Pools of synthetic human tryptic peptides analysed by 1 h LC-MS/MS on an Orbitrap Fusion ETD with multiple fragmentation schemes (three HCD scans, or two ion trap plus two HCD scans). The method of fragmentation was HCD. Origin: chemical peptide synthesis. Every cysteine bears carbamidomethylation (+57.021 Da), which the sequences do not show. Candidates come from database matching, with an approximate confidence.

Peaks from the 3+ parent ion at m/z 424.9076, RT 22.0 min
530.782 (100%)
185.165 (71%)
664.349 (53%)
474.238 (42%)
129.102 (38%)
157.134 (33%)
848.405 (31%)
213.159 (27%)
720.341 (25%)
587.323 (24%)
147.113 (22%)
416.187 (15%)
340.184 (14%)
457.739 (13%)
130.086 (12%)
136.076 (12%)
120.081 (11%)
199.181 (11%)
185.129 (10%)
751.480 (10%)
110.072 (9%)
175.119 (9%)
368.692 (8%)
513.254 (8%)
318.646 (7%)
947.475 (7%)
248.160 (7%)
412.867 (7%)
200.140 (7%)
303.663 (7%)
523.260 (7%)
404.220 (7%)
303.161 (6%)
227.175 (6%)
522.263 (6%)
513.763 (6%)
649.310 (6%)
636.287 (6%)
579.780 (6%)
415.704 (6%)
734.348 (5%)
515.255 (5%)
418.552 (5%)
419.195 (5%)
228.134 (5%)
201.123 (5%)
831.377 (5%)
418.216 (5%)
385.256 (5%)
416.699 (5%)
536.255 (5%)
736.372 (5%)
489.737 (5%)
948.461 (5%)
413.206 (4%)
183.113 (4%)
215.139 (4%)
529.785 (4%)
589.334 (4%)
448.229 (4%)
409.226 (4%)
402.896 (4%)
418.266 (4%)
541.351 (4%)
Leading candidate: VIIVQACRGEK
Reliability: 0.99
Next best: none
Mods: only the fixed ones; Mass error: -0.8 ppm; Observed mass: 1271.701 Da
Peaks accounted for:
- 147.113: y1
- 649.310: y5
- 720.341: y6
- 848.405: y7
- 947.475: y8
- 474.238: y8²⁺
- 530.782: y9²⁺
- 587.323: y10²⁺
- 213.159: b2
- 129.102: y1-H2O
- 130.086: y1-NH3
- 831.377: y7-NH3
- 415.704: y7-H2O²⁺
- 416.187: y7-NH3²⁺
- 522.263: y9-NH3²⁺
- 185.165: a2
- 199.181: int. II-CO
- 200.140: int. VQ-CO
- 227.175: int. II
- 228.134: int. VQ